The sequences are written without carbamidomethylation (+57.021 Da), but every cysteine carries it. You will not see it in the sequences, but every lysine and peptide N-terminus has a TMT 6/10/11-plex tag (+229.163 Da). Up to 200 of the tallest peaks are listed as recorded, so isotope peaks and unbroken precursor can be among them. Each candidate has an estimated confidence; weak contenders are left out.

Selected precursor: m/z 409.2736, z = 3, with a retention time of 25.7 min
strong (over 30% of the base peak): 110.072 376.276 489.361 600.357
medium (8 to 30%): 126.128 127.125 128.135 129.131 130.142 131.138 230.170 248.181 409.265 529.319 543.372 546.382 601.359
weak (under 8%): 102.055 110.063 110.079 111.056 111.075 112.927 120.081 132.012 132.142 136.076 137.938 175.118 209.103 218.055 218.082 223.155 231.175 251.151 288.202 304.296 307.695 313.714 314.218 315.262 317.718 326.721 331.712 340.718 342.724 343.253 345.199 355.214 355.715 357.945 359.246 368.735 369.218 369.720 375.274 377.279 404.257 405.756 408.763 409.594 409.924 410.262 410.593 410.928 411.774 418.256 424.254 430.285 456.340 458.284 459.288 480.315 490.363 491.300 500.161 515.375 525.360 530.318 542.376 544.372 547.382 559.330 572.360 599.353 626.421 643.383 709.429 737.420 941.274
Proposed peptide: IISHGIK, probability 95%
Share of listed intensity explained: 63%; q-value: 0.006; Protein match: Inhibitor of Bruton tyrosine kinase (Ibtk, A0A8I5ZUJ7); Position in protein: 1146-1152; Species: Rattus norvegicus; Residues whose order the peaks leave open: none
Fragment matches:
y_1	376.276
y_2	489.361
y_3	546.382
b_1	343.253
b_2	456.340
b_3	543.372
b_4(2+)	340.718
y_1-NH3	359.246
b_3-H2O	525.360
b_4-H2O(2+)	331.712
a_1	315.262
a_3	515.375
H immonium	110.072
cleaved tag	230.170
tag reporter	126.128
tag reporter	127.125
tag reporter	128.135
tag reporter	129.131
tag reporter	130.142
tag reporter	131.138
H immonium 13C	111.075
tag reporter 13C	132.142
cleaved tag 13C	231.175
y_1 13C	377.279
y_2 13C	490.363
b_3 13C	544.372
y_3 13C	547.382

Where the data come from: Sample origin: Rattus norvegicus. Conditions of this sample: material: adenohypophysis; multiplexed conditions: negative control and GnRH (gonadorelin) treated. Digestion was done with trypsin. MS/MS on Q Exactive HF, fragmentation by HCD.